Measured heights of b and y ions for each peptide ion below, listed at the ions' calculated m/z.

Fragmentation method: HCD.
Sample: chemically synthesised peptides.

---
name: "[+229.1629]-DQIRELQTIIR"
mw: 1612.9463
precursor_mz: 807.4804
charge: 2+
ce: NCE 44
masses: [175.119, 288.203, 345.197, 401.287, 436.245, 473.256, 492.787, 502.335, 556.817, 586.340, 607.341, 630.393, 635.385, 663.883, 742.441, 743.477, 872.520, 984.568]
heights: [100, 14, 79, 7, 5, 40, 4, 6, 16, 21, 9, 6, 12, 5, 3, 14, 8, 4]
ann: ["y1", "y2", "b1", "y3", "b5++", "b2", "b6++", "y4", "b7++", "b3", "b8++", "y5", "y10++", "b9++", "b4", "y6", "y7", "b6"]

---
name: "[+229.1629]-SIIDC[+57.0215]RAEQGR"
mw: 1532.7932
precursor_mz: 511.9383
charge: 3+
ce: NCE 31
masses: [175.119, 317.202, 360.199, 430.286, 438.709, 487.768, 489.242, 543.370, 560.279, 587.808, 651.837, 658.397, 680.348]
heights: [2, 1, 3, 3, 100, 1, 1, 2, 3, 2, 1, 33, 2]
ann: ["y1", "b1", "y3", "b2", "y7++", "b6++", "y4", "b3", "y5", "b8++", "b9++", "b4", "b10++"]

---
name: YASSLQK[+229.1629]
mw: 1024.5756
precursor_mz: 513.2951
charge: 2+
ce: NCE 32
masses: [235.108, 322.140, 376.276, 396.245, 409.172, 504.334, 617.418, 704.450, 791.482, 862.520]
heights: [42, 11, 59, 5, 3, 100, 29, 31, 39, 4]
ann: ["b2", "b3", "y1", "y5++", "b4", "y2", "y3", "y4", "y5", "y6"]

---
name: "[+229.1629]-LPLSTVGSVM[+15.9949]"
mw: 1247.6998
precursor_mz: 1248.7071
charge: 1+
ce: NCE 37
masses: [166.053, 265.122, 343.254, 409.175, 440.307, 508.244, 553.391, 640.423, 741.471, 840.539, 897.561, 984.593, 1083.661]
heights: [6, 4, 100, 1, 15, 1, 26, 31, 32, 14, 14, 15, 2]
ann: ["y1", "y2", "b1", "y4", "b2", "y5", "b3", "b4", "b5", "b6", "b7", "b8", "b9"]

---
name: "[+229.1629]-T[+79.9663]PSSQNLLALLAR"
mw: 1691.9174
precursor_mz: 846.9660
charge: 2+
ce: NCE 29
masses: [175.119, 246.156, 359.240, 411.184, 472.324, 543.361, 595.269, 641.878, 656.445, 883.572, 1011.631, 1098.663, 1150.571, 1185.695, 1221.608, 1282.748, 1334.692, 1518.813]
heights: [6, 2, 2, 100, 2, 3, 1, 2, 2, 2, 2, 3, 1, 1, 1, 62, 1, 1]
ann: ["y1", "y2", "y3", "b1", "y4", "y5", "b3", "y12++", "y6", "y8", "y9", "y10", "b8", "y11", "b9", "y12", "b10", "b12"]

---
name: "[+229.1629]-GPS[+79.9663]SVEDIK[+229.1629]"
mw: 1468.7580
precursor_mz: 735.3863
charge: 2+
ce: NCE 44
masses: [287.192, 376.276, 384.244, 489.360, 604.387, 733.429, 832.498, 919.530]
heights: [85, 83, 7, 100, 20, 14, 5, 5]
ann: ["b1", "y1", "b2", "y2", "y3", "y4", "y5", "y6"]